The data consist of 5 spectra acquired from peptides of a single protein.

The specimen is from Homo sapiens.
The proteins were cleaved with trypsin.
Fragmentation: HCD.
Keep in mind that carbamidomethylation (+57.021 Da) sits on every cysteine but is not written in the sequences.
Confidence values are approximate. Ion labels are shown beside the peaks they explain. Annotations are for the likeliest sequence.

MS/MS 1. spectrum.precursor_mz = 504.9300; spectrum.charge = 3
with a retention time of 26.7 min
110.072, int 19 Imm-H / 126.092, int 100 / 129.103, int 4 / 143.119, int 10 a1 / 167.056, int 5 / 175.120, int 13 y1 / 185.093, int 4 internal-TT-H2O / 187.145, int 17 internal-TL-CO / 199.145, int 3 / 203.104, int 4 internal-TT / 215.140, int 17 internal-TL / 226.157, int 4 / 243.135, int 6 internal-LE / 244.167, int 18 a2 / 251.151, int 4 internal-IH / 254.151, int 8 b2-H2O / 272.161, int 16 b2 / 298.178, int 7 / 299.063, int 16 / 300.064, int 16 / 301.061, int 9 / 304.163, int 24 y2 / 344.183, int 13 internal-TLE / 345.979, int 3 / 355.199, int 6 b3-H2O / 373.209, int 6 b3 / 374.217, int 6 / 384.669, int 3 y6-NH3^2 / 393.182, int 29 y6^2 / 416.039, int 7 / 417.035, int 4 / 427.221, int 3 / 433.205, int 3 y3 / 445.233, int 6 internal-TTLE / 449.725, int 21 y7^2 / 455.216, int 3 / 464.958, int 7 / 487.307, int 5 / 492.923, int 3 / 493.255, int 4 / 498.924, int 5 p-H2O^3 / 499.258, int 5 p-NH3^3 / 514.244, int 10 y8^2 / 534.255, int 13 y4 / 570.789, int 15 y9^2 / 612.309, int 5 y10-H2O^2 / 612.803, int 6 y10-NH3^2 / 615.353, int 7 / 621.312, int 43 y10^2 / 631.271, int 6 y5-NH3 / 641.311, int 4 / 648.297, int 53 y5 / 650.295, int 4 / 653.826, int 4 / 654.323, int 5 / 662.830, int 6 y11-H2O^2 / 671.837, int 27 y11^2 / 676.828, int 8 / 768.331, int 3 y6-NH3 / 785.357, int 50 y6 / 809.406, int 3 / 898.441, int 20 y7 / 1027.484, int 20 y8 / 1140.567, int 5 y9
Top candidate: (ac)-KTTLEIHNTEER
Confidence: 0.95
Next best: -

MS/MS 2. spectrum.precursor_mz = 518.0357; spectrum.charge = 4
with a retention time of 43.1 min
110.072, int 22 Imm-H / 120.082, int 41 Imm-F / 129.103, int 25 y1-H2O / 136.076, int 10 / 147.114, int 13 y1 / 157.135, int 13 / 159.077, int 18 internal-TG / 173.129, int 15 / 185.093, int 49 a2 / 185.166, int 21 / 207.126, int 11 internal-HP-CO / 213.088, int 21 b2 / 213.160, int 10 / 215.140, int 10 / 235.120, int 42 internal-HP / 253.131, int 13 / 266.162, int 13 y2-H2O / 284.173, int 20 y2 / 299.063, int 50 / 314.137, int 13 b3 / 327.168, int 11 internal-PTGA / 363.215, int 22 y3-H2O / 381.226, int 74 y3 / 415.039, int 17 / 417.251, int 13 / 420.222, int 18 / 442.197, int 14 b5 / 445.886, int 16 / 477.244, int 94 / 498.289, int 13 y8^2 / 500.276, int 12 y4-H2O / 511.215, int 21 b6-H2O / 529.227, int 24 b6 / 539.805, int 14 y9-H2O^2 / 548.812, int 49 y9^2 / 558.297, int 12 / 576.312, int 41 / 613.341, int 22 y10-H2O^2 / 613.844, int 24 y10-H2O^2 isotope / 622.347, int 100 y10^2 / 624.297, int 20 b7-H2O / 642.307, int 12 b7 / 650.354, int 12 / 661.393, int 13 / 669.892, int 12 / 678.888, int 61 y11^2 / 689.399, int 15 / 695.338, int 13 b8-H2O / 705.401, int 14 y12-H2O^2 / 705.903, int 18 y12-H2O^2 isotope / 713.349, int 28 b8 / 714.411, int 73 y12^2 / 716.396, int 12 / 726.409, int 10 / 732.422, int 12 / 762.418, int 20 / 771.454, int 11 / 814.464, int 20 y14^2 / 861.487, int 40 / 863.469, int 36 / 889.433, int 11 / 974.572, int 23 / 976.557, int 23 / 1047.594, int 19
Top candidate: DPTGASIALFTARLHHPHK
Confidence: 0.98
Next best: -

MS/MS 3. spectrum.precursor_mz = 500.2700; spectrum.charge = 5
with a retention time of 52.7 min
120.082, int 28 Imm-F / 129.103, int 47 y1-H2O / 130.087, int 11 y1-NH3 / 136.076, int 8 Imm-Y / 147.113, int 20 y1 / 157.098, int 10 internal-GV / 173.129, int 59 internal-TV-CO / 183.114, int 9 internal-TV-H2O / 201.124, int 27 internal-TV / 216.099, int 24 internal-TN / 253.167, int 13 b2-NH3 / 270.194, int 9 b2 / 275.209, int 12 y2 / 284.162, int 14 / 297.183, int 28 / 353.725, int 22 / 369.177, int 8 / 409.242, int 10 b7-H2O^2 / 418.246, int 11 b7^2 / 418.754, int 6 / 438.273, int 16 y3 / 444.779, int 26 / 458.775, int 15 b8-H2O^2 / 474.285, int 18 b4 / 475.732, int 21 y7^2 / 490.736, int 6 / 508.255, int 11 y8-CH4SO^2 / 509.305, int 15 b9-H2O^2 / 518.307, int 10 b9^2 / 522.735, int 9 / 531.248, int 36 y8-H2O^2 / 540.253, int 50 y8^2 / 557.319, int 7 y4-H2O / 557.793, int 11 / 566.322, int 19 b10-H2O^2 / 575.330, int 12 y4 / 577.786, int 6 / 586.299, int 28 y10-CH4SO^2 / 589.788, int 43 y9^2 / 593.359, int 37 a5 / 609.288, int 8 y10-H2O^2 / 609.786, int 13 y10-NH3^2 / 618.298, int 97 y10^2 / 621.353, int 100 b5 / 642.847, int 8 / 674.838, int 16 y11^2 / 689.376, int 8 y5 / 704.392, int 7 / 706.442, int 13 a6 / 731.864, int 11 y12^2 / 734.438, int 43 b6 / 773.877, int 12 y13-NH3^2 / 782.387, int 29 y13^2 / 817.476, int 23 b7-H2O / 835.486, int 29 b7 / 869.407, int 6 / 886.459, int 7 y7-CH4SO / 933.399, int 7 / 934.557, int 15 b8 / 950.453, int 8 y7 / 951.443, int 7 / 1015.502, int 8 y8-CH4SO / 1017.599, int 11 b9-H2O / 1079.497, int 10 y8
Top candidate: IRFGFLTVTNLGVENM(ox)NHYKK
Confidence: 0.99
Next best: -

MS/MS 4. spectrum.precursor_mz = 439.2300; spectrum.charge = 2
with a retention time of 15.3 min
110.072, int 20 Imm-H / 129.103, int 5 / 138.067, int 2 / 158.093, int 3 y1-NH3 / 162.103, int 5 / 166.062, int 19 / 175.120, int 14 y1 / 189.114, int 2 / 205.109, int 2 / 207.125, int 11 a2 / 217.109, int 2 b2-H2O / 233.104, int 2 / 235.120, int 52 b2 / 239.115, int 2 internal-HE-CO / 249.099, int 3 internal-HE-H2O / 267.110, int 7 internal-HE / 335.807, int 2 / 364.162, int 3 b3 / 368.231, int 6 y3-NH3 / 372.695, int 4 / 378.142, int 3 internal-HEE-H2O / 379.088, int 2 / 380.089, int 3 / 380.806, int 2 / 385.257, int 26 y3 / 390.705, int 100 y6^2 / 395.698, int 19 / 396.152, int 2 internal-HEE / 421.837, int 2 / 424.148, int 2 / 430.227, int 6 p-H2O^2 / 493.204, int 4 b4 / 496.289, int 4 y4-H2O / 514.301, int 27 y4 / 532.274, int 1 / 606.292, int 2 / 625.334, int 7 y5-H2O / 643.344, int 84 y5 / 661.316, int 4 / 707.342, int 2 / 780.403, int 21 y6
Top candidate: PHEEPLR
Confidence: 0.99
Next best: -

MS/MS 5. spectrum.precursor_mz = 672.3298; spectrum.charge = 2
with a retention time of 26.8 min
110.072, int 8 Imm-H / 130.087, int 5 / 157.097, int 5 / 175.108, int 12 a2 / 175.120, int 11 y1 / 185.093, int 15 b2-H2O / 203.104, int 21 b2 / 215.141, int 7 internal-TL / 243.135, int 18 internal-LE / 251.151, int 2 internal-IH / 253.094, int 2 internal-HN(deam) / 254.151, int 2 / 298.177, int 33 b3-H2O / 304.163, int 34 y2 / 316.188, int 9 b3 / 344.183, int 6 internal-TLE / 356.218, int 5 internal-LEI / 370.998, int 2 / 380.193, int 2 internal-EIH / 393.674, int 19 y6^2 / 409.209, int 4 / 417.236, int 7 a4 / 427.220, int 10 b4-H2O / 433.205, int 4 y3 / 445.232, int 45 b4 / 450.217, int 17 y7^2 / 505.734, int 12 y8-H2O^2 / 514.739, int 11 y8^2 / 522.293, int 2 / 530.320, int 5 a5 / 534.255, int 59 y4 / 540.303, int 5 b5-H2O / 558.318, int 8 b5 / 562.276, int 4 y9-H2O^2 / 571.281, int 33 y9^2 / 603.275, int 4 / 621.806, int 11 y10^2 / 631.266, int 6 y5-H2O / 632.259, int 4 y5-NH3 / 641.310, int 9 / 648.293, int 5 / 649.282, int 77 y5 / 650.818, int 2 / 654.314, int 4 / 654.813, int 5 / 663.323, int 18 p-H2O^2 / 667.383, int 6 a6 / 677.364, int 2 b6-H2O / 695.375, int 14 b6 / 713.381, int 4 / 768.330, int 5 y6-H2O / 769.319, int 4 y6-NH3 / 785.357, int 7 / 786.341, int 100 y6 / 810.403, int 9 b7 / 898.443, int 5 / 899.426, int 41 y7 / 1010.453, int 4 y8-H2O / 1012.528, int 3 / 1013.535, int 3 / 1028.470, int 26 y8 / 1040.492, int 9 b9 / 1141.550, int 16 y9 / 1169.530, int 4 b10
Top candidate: TTLEIHN(deam)TEER
Confidence: 0.99
Next best: -

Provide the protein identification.
Tyrosine-protein phosphatase non-receptor type 9 (PTPN9, P43378).

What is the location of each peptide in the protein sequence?
PHEEPLR (82-88), DPTGASIALFTARLHHPHK (103-121), IRFGFLTVTNLGVENMNHYKK (424-444), KTTLEIHNTEER (444-455), TTLEIHNTEER (445-455).

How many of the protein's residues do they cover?
Together they cover 58 out of 593 residues (10%).